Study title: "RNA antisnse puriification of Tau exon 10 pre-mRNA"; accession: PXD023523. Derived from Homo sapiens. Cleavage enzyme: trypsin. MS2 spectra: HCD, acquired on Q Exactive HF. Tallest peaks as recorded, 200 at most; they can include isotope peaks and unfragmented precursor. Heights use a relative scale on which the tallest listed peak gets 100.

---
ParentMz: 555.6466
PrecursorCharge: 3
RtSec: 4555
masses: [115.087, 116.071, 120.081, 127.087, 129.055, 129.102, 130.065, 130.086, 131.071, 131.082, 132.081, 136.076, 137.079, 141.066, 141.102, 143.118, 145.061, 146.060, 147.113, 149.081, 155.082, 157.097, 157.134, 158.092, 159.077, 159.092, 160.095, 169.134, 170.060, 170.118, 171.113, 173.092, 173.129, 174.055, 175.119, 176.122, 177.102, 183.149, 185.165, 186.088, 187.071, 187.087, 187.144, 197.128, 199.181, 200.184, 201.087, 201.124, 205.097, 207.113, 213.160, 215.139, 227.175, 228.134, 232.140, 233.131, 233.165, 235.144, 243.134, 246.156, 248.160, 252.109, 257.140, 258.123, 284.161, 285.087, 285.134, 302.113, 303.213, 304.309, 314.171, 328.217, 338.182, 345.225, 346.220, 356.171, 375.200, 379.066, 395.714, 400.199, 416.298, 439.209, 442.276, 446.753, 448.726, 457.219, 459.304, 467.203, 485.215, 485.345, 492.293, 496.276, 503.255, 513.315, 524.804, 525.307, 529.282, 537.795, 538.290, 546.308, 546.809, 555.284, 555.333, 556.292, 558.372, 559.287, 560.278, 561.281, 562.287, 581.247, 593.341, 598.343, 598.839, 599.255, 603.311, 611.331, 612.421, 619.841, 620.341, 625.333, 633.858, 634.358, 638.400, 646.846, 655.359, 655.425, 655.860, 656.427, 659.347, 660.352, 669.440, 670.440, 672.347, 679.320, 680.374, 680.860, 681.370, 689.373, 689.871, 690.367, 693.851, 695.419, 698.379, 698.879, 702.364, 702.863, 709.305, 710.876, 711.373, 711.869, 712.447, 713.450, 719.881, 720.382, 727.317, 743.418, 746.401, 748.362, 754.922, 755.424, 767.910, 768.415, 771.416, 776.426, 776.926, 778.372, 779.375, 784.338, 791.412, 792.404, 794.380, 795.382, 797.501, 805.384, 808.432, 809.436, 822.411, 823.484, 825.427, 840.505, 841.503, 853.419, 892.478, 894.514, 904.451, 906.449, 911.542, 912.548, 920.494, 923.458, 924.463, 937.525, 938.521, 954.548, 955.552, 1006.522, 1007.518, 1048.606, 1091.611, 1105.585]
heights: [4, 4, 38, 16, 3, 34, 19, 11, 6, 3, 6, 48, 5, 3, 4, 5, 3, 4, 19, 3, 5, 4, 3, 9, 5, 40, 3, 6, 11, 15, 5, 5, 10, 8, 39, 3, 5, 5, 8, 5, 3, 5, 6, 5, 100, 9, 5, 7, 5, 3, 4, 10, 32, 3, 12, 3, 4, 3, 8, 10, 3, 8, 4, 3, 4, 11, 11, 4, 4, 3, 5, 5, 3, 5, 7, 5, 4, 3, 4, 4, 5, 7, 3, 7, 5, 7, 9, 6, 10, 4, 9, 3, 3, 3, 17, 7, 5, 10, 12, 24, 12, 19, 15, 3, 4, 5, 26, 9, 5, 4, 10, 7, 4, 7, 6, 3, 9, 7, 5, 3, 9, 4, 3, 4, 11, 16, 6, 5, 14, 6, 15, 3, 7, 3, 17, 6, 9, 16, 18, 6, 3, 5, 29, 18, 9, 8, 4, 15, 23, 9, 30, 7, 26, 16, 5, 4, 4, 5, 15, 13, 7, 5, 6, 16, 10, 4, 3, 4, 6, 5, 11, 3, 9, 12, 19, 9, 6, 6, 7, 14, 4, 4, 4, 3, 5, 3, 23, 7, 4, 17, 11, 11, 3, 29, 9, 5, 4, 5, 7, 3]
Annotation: 175.119: y1 +R, 346.220: y2 +K[Carbamyl], 459.304: y3 +I, 558.372: y4 +V, 655.425: y5 +P, 328.217: y5(2+), 712.447: y6 +G, 840.505: y7 +Q, 954.548: y8 +N, 1091.611: y9 +H, 546.308: y9(2+), 619.841: y10(2+) +F, 655.359: y11(2+) +A, 719.881: y12(2+) +E, 776.426: y13(2+) +L, 227.175: b2 +LL, 825.427: b7, 158.092: y1-NH3, 442.276: y3-NH3, 638.400: y5-NH3, 695.419: y6-NH3, 823.484: y7-NH3, 937.525: y8-NH3, 537.795: y9-NH3(2+), 611.331: y10-NH3(2+), 646.846: y11-NH3(2+), 710.876: y12-H2O(2+), 767.910: y13-NH3(2+), 199.181: a2, 314.171: LEA internal, 356.171: AFH internal, 485.215: EAFH internal, 120.081: imm F, 176.122: y1 iso1, 200.184: a2 iso1, 546.809: y9(2+) iso1, 620.341: y10(2+) iso1, 655.860: y11(2+) iso1, 656.427: y5 iso1, 711.373: y12-H2O(2+) iso1, 711.869: y12-H2O(2+) iso2, 713.450: y6 iso1, 720.382: y12(2+) iso1, 768.415: y13-NH3(2+) iso1, 776.926: y13(2+) iso1, 841.503: y7 iso1, 938.521: y8-NH3 iso1, 955.552: y8 iso1
Possible peptides:
- LLEAFHNQGPVIK[Carbamyl]R | 90%
Mods: carbamylation on K13
Formula: C75H121N23O20
Calculated monoisotopic mass: 1663.9158 Da
Bonds covered: 13 of 13
Protein: Small ribosomal subunit protein uS7m (MRPS7, Q9Y2R9)
Organism: Homo sapiens